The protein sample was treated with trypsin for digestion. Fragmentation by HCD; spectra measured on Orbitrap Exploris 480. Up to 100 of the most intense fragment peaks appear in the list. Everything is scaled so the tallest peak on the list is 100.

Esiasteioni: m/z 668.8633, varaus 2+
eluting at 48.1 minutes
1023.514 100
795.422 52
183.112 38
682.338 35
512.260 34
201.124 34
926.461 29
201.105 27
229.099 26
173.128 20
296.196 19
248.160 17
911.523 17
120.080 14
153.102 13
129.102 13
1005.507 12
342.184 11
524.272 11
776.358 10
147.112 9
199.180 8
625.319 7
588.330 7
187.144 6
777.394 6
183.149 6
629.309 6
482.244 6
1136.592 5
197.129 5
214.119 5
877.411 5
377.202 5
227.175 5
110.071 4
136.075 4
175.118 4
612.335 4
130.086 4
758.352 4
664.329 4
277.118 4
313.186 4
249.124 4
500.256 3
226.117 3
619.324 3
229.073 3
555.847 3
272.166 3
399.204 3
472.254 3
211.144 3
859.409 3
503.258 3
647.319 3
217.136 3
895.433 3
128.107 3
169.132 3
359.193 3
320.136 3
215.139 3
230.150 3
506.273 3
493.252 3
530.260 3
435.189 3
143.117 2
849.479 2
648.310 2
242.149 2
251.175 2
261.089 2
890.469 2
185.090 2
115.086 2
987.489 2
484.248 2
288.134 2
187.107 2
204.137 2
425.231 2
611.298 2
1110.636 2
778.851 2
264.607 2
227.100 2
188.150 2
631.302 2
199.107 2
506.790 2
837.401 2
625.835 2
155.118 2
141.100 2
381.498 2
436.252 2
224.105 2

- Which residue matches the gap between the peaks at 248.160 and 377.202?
  Observed 129.042, residue mass 129.043, matched to glutamate (E).

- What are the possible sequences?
  #1 VTIPMLGTFETK, probability 0.99

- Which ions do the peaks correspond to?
  F immonium 120.080, y1-18 129.102, y1-17 130.086, y1 147.112, a2 173.128, b2-18 183.112, int. IP-28 183.149, int. TI-28 187.144, int. TI-28 isotope 188.150, int. TI-18 197.129, int. PM-28 201.105, b2 201.124, int. IP 211.144, int. TI 215.139, int. PM 229.099, y2-18 230.150, y2 248.160, int. TF 249.124, int. FE 277.118, b3-18 296.196, int. IPM 342.184, y3-18 359.193, y3 377.202, int. PMLG 399.204, int. GTFE 435.189, y9-18^2 503.258, y9^2 512.260, y4 524.272, y11^2 619.324, y5 625.319, int. PMLGTF 647.319, y6-18 664.329, y6 682.338, y7 795.422, y8 926.461, y9-18 1005.507, y9 1023.514, y10 1136.592